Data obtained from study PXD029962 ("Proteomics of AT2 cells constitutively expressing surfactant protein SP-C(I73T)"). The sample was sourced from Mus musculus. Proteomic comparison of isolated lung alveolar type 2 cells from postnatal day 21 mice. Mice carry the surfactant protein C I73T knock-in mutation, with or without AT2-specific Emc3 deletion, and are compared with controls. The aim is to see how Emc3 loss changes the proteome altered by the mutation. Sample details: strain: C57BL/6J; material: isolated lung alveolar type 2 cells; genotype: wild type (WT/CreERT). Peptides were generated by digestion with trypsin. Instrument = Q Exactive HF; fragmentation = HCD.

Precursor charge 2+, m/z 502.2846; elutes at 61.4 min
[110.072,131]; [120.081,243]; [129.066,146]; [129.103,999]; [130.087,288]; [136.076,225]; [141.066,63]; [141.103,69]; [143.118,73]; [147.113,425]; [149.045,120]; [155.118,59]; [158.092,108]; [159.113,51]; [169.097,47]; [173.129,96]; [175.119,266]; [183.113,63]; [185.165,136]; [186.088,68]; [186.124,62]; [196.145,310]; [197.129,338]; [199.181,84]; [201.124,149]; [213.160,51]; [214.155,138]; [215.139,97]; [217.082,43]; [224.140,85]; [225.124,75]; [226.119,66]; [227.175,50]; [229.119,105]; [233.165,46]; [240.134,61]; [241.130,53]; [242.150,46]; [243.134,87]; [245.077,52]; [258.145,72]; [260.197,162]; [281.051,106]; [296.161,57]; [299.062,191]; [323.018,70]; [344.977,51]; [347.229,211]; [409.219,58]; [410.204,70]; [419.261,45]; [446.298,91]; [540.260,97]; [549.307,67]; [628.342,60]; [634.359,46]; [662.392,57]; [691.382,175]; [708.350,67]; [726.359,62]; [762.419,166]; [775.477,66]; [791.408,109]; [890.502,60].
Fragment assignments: 147.11: y1 +K; 260.20: y2 +L; 347.23: y3 +S; 446.30: y4 +V; 634.36: y6 +GM; 691.38: y7 +G; 762.42: y8 +A; 242.15: b2 +QL; 129.10: y1-H2O; 130.09: y1-NH3; 224.14: b2-H2O; 225.12: b2-NH3; 296.16: b3-NH3; 409.22: b5-H2O; 410.20: b5-NH3; 540.26: b6-H2O; 726.36: b8-H2O; 214.16: a2; 186.09: int AGG
First choice: QLAGGMVSLK (99%)
Formula: C43H78N12O13S
Calculated monoisotopic mass: 1002.5532 Da
Error: +1.4 ppm
Share of listed intensity explained: 42%
From protein: Microtubule-actin cross-linking factor 1, isoforms 1/2/3/4 (Macf1, Q9QXZ0)